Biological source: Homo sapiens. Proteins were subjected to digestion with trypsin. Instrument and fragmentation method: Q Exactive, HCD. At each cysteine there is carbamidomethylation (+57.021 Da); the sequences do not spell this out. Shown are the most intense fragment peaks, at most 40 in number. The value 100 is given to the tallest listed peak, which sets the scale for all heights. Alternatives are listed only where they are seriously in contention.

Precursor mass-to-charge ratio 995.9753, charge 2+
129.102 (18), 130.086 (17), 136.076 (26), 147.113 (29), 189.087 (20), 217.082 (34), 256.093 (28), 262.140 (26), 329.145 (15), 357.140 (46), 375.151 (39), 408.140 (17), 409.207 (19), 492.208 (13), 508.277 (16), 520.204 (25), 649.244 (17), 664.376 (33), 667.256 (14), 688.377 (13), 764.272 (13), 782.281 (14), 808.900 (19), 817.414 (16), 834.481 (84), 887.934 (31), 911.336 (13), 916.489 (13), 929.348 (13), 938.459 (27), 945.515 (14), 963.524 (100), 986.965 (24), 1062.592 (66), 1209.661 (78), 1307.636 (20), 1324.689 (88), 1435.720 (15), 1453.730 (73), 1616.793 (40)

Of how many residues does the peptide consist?
It contains 17 residues.

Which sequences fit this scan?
{"DTGTYEDFVEGLRVFDK": 0.99}

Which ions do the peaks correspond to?
147.113 (y1), 262.140 (y2), 409.207 (y3), 508.277 (y4), 664.376 (y5), 834.481 (y7), 963.524 (y8), 1062.592 (y9), 1209.661 (y10), 1324.689 (y11), 1453.730 (y12), 1616.793 (y13), 808.900 (y13^2), 887.934 (y15^2), 938.459 (y16^2), 217.082 (b2), 375.151 (b4), 667.256 (b6), 782.281 (b7), 929.348 (b8), 129.102 (y1-H2O), 130.086 (y1-NH3), 945.515 (y8-H2O), 1435.720 (y12-H2O), 256.093 (b3-H2O), 357.140 (b4-H2O), 520.204 (b5-H2O), 649.244 (b6-H2O), 764.272 (b7-H2O), 911.336 (b8-H2O), 189.087 (a2), 986.965 (precursor-H2O^2), 408.140 (internal YED), 136.076 (Imm-Y)

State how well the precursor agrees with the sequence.
By calculation the m/z is 995.9733, which means an error of +2.0 ppm.